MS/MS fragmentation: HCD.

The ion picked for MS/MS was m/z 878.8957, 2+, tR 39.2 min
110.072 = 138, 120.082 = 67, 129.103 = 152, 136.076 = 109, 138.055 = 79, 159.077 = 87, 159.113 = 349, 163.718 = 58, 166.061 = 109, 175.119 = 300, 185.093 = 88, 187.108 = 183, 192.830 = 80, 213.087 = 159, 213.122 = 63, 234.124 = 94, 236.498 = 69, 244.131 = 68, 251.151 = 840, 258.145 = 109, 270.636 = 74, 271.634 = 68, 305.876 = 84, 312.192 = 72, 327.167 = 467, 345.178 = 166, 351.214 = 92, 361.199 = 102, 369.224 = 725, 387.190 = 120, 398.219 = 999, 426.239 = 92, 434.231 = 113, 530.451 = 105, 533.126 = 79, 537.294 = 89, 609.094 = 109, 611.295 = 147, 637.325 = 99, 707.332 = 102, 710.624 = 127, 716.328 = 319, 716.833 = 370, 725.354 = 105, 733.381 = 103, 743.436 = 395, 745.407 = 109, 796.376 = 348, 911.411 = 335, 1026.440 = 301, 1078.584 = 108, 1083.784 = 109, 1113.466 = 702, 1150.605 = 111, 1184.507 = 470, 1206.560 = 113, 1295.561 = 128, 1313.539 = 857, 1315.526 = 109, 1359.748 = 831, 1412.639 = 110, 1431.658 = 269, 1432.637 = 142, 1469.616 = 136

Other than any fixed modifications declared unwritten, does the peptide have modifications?
Nope.

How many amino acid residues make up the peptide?
Its length is 16 residues.

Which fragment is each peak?
* 136.08 = immonium Y
* 159.11 = a2
* 175.12 = y1
* 187.11 = b2
* 258.15 = VTG internal
* 327.17 = b4-H2O
* 345.18 = b4
* 361.20 = y2
* 387.19 = TGVE internal
* 426.24 = b5-H2O
* 611.30 = y4
* 707.33 = y5-H2O
* 796.38 = y6
* 911.41 = y7
* 1026.44 = y8
* 1113.47 = y9
* 1184.51 = y10
* 1313.54 = y11
* 1469.62 = y13

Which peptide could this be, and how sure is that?
1) SVTGVEASDDANSYWR | 99%

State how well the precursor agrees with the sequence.
The expected m/z is 878.8923, making the error +3.9 ppm.

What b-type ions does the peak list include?
b2 and b4.